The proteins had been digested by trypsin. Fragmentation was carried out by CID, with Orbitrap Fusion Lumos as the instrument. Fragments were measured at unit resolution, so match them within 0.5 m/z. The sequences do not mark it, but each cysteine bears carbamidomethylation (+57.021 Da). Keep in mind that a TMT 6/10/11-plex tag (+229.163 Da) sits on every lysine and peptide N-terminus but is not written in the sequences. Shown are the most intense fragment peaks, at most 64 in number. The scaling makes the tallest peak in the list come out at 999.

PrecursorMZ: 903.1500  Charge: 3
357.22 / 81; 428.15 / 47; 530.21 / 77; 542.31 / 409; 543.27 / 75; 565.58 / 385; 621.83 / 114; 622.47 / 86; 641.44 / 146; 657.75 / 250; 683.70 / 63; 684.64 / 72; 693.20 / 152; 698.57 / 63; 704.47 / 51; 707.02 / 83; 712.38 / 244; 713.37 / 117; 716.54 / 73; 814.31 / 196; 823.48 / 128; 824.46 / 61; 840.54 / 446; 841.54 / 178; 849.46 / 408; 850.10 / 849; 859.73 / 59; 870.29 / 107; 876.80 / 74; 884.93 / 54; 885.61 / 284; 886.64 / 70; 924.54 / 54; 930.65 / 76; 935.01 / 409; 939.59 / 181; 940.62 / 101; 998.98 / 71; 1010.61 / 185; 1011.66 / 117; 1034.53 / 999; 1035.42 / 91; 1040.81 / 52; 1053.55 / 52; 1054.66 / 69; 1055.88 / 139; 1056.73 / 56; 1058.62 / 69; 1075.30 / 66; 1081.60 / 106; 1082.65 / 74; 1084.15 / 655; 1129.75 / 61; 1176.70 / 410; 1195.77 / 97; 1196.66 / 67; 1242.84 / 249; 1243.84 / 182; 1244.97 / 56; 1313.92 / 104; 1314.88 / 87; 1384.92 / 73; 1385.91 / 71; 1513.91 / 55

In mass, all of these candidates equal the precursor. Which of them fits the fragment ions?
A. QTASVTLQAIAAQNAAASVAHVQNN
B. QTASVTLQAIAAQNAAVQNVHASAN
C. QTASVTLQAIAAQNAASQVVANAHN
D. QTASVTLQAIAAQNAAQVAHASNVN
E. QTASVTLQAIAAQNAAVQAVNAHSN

E

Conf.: very strong
Peak labels: 357.22: y_3, 428.15: y_4, 542.31: y_5, 641.44: y_6, 712.38: y_7, 840.54: y_8, 939.59: y_9, 1010.61: y_10, 1081.60: y_11, 1195.77: y_12, 716.54: b_5, 930.65: b_7, 1058.62: b_8, 1129.75: b_9, 565.58: b_9++, 1242.84: b_10, 1313.92: b_11, 1384.92: b_12, 693.20: b_12++, 814.31: b_14++, 849.46: b_15++, 935.01: b_17++, 1034.53: b_19++, 823.48: y_8-NH3, 543.27: y_5 iso1, 713.37: y_7 iso1, 824.46: y_8-NH3 iso1, 841.54: y_8 iso1, 940.62: y_9 iso1, 1011.66: y_10 iso1, 1082.65: y_11 iso1, 1196.66: y_12 iso1, 1243.84: b_10 iso1, 1314.88: b_11 iso1, 1385.91: b_12 iso1